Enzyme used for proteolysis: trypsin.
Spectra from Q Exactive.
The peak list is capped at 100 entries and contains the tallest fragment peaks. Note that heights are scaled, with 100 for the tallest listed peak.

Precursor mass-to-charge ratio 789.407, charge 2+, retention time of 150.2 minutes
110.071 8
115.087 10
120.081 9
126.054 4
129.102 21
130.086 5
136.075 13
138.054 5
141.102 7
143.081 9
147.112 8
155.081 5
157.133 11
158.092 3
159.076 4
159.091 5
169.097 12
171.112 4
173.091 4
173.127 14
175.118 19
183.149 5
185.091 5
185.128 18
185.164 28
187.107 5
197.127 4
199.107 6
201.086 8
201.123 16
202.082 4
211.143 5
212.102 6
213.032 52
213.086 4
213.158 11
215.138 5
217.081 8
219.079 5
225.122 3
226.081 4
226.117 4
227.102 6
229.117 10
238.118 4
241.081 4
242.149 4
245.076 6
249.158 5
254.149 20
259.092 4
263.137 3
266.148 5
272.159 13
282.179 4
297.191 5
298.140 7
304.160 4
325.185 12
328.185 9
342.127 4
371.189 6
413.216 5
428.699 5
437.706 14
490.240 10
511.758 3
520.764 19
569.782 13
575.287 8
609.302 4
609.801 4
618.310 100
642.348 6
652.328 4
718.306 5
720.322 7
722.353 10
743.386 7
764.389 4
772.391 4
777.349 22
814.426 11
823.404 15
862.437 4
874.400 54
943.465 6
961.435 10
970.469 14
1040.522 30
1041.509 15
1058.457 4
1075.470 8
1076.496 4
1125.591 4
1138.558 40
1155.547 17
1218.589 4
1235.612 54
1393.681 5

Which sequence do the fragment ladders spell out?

The neutral mass of the precursor (m/z 789.407, 2+) is 1576.799 Da.

From a start of water plus a proton (19.018), the y ions read from the C-terminal end:
y1 175.118: +156.100 = R
y ion 575.287: +400.169 = an unresolved gap
y ion 722.353: +147.066 = F
y ion 823.404: +101.051 = T
y ion 970.469: +147.065 = F
y ion 1041.509: +71.040 = A
y ion 1138.558: +97.049 = P
y ion 1235.612: +97.054 = P
y ion 1393.681: +158.069 = tentatively A + S, or G + T, order unknown
Spacing between the final y ion and MH+: 184.13 = tentatively A + L/I, order unknown

b series, read from the N-terminus, starting from a proton (1.007):
b2 185.128: +184.121 = tentatively A + L/I, order unknown
b3 272.159: +87.031 = S

Given the precursor mass, the b ion at 272.159 and the y ion at 1235.612 break bonds that are 71.04 apart: A

Sequence with mass gaps: (184.121 Da)SAPPAFTF(400.169 Da)R.

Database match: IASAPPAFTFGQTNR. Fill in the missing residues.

Gap 184.121 -> IA (184.121)
Gap 400.169 -> GQTN (400.171)
Whole peptide: calculated 1576.800 Da, measured 1576.799.

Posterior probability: 99%
Annotation:
175.12	y1
575.29	y5
722.35	y6
823.40	y7
970.47	y8
1041.51	y9
1138.56	y10
569.78	y10 2+
1235.61	y11
618.31	y11 2+
1393.68	y13
185.13	b2
272.16	b3
158.09	y1-NH3
1218.59	y11-NH3
609.30	y11-H2O 2+
609.80	y11-NH3 2+
254.15	b3-H2O
325.19	b4-H2O
157.13	a2
266.15	internal APP
413.22	internal PPAF
120.08	immonium F
Another precursor seems to contribute: AAEEAM(+15.99)VSELDENSPGTEWER (3+, m/z 789.34): b2 143.08, y2 304.16, y3 490.24, b7 718.31, y6 777.35, y7 874.40, y8 961.44, y9 1075.47